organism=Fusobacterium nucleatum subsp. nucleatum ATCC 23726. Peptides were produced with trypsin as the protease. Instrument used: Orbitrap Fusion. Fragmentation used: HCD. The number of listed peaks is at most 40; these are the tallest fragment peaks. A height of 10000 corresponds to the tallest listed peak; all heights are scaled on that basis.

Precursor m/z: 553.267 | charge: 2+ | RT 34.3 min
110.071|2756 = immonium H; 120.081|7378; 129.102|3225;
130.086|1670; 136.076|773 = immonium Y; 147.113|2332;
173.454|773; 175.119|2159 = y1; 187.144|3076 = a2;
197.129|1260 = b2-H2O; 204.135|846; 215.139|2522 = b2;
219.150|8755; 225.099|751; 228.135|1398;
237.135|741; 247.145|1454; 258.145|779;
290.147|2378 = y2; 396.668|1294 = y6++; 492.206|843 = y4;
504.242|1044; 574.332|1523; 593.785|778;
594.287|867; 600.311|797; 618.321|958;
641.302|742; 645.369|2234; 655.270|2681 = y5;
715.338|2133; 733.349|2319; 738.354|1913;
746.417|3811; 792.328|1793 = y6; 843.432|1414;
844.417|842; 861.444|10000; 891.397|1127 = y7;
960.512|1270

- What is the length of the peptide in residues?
  9 residues.

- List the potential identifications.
    TIVHYSDDR (99%)